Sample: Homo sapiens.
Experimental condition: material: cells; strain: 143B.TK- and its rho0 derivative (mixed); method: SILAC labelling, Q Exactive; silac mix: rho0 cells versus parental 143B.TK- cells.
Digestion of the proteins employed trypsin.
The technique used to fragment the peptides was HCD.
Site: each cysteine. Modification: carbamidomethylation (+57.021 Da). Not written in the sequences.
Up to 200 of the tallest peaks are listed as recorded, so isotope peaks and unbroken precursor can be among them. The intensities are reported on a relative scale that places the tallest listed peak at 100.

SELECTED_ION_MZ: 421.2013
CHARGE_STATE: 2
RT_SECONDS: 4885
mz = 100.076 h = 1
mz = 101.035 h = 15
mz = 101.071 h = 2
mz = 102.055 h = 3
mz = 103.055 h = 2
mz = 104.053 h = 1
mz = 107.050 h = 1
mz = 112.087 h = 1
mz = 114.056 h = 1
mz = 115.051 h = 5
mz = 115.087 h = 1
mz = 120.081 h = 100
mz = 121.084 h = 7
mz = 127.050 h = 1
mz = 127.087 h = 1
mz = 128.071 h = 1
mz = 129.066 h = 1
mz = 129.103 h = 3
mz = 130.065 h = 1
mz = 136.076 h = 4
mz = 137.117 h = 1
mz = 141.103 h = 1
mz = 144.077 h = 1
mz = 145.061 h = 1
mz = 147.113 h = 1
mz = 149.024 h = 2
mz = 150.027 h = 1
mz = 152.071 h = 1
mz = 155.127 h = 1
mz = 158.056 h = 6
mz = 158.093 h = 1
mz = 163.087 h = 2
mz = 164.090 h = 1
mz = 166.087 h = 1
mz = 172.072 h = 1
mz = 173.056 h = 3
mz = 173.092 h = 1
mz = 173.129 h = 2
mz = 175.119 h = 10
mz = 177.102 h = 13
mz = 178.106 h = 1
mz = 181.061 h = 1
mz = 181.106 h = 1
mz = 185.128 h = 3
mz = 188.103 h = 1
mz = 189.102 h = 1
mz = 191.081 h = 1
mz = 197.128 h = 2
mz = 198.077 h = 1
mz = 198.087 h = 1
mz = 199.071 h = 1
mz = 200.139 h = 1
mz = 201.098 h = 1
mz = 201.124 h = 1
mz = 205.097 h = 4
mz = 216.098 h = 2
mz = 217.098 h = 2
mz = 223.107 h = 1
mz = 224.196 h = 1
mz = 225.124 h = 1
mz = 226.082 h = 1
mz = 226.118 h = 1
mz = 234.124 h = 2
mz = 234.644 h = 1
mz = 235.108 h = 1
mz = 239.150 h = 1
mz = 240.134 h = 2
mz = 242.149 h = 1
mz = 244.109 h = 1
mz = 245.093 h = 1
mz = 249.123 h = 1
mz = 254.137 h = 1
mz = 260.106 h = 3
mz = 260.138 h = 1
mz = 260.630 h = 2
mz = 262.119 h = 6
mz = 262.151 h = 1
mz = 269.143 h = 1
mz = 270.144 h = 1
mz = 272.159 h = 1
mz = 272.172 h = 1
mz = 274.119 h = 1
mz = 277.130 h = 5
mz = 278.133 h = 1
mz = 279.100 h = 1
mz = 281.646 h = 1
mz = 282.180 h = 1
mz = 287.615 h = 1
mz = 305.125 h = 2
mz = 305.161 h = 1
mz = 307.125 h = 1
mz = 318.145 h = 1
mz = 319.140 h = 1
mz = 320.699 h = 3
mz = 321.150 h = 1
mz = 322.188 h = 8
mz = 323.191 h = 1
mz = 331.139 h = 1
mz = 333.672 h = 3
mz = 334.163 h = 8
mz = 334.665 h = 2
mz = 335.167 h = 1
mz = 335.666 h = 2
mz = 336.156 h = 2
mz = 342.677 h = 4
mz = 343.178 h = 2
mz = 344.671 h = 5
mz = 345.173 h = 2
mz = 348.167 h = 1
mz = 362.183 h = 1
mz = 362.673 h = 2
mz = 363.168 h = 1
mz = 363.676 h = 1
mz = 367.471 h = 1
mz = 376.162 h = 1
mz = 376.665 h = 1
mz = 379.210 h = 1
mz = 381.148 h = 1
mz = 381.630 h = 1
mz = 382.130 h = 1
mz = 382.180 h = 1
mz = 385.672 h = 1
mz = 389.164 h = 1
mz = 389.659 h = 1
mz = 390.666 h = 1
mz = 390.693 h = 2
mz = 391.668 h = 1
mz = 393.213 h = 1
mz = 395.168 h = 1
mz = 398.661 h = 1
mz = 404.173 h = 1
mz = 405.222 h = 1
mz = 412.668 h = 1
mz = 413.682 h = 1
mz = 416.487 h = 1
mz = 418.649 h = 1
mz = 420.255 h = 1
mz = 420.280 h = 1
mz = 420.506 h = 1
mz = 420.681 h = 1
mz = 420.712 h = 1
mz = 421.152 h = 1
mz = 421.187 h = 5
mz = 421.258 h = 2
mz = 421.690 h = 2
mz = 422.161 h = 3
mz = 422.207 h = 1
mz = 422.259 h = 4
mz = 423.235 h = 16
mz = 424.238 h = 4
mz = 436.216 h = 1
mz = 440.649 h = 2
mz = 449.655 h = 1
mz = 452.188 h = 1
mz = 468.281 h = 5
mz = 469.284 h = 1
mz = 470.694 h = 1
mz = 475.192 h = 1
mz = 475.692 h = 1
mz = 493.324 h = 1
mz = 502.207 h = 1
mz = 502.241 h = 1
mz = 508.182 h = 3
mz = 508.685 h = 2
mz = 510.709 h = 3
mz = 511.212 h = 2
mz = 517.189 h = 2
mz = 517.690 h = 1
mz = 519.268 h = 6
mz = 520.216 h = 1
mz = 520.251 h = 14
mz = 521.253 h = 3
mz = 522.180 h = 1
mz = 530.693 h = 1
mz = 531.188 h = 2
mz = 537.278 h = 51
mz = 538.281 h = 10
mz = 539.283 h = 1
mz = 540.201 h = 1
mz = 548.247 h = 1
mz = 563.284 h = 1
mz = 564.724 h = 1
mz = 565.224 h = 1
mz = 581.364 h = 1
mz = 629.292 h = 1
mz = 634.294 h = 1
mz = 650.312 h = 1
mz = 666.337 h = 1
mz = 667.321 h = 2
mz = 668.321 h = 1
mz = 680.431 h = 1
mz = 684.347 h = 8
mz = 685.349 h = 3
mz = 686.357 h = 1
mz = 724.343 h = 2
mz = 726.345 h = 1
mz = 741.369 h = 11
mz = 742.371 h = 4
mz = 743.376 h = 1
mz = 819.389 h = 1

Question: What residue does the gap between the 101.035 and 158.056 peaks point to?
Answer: A gap of 57.021 fits glycine (G), residue mass 57.021.

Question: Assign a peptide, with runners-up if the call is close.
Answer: (carb)-GGFNTFR, probability 99%

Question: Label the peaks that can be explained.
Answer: immonium F = 120.08, y_4 = 537.28, y_3 = 423.24, b_1 = 101.04, y_4-NH3 = 520.25, int. GF-CO = 177.10, y_6 = 741.37, y_4 13C = 538.28, y_1 = 175.12, y_5 = 684.35, y_5-NH3++ = 334.16, y_2 = 322.19, immonium F 13C = 121.08, b_2 = 158.06, y_4-H2O = 519.27, int. FN = 262.12, a_3 = 277.13, y_6 13C = 742.37, y_5++ = 342.68, int. GF = 205.10, y_3 13C = 424.24, y_4-NH3 13C = 521.25, y_5-H2O++ = 333.67, y_5 13C = 685.35, y_6-NH3++ = 362.67, y_5-NH3++ 13C = 334.67, int. FN-CO = 234.12, y_5-NH3 = 667.32, int. NT = 216.10, y_6-NH3 = 724.34, b_3 = 305.13, y_4-NH3++ = 260.63, y_5++ 13C = 343.18, y_1-NH3 = 158.09, y_2-NH3 = 305.16, immonium R-NH3 = 112.09, y_4 13C2 = 539.28, y_4-H2O++ = 260.14, int. GFN = 319.14, int. GF-CO 13C = 178.11, y_2 13C = 323.19, y_5-NH3 13C = 668.32, int. NT-CO = 188.10, y_6 13C2 = 743.38, y_6-H2O++ = 362.18, int. FNT = 363.17, y_5-H2O = 666.34, b_5 = 520.22, y_3-H2O = 405.22, int. TF = 249.12, y_4++ = 269.14, y_5 13C2 = 686.36, b_5-H2O = 502.21, a_3 13C = 278.13, int. NT-H2O = 198.09, y_5-NH3++ 13C2 = 335.17

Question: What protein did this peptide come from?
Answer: Probable ATP-dependent RNA helicase DDX5 (DDX5, P17844), residues 503 to 509.

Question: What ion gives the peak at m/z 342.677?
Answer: The peak at m/z 342.677 belongs to y_5++, i.e. the last 5 residues (FNTFR), charge 2+.

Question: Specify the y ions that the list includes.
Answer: y1, y2, y3, y4, y5 and y6.

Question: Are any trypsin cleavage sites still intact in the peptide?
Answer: No missed sites.